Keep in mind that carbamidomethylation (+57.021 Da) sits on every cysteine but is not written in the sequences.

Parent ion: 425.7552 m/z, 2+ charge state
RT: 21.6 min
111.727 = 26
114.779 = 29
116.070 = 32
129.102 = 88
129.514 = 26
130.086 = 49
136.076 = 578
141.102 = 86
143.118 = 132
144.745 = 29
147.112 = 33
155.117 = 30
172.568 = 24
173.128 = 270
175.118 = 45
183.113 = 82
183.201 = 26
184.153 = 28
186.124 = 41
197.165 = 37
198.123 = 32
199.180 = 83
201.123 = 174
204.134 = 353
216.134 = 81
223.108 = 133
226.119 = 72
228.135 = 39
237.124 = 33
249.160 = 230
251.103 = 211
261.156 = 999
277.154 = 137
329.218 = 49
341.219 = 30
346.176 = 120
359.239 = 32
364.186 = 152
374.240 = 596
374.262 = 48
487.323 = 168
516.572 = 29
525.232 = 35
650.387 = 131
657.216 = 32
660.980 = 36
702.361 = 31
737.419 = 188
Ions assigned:
129.102  y1-18
130.086  y1-17
136.076  imm Y
147.112  y1
173.128  a2
183.113  b2-18
201.123  b2
228.135  internal LN
249.160  internal LY-28
261.156  y2
277.154  internal LY
341.219  internal LLN
346.176  b3-18
364.186  b3
374.240  y3
487.323  y4
650.387  y5
Putative IDs:
#1 SLYLLNK (low, 50%)
#2 SIYILNK (low, 50%)
I/L variants: identical fragment masses.
Neutral mass: 849.496 Da

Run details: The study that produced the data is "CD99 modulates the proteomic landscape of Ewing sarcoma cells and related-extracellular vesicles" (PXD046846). Organism of origin: Homo sapiens. Protease for the digest: trypsin. Instrument for these spectra: Q Exactive.